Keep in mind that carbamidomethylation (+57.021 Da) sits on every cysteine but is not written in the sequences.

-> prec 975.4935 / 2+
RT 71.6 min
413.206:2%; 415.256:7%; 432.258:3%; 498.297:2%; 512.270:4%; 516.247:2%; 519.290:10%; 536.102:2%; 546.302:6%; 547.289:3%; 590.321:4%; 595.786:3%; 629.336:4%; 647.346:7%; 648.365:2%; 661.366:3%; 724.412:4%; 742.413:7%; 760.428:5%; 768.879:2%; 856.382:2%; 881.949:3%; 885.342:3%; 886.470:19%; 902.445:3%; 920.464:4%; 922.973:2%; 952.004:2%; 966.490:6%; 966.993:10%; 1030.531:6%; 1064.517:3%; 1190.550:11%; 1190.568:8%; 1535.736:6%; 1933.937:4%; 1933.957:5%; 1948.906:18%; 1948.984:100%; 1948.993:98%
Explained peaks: y4+ (432.258) | y5+ (519.290) | y6+ (590.321) | y7+ (661.366) | y9+ (886.470) | y11+ (1030.531) | y12+ (1190.550) | y12++ (595.786) | y15+ (1535.736) | b4+ (415.256) | b5+ (546.302) | b6+ (647.346) | b7+ (760.428) | b8+ (920.464) | b10+ (1064.517) | y18-H2O++ (922.973) | b6-H2O+ (629.336) | b7-H2O+ (742.413) | b8-H2O+ (902.445) | prec-H2O++ (966.490) | prec-NH3++ (966.993)
Sequence: STLLMTLCGSPQAASGSIR
Est. probability: 99%
PTMs: only the fixed ones
Theoretical neutral mass: 1948.9710 Da
Share of listed intensity explained: 33%
Backbone bonds with an ion: 10 of 18
Measured neutral mass: 1948.972 Da

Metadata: Enzymatic digestion was performed using trypsin. MS instrument: timsTOF HT.